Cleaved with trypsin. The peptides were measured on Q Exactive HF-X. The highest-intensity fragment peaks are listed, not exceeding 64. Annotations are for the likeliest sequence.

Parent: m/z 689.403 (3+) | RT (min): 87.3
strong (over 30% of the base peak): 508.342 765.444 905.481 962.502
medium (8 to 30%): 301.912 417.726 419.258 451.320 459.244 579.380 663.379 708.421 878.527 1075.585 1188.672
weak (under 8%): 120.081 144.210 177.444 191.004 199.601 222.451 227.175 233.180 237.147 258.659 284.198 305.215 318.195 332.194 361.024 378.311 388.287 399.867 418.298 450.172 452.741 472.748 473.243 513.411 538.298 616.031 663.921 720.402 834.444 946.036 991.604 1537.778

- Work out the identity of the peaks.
  y1 +K(tmtpro) at 451.32, y2 +G at 508.34, y3 +A at 579.38, y4 +E at 708.42, y5 +G at 765.44, y6 +L at 878.53, y7 +L at 991.60, b1 +(tmtpro)-N at 419.26, b3 +PF at 663.38, b4 +G at 720.40, b5 +N at 834.44, b6 +A at 905.48, b7 +G at 962.50, b8 +L at 1075.59, b9 +L at 1188.67, int. LL at 227.18, int. GLL at 284.20, immonium F at 120.08, whole tag at 305.22

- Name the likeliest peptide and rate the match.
  #1 (tmtpro)-NPFGNAGLLLGEAGK(tmtpro) - very strong, 99%

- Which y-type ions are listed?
  y1, y2, y3, y4, y5, y6 and y7.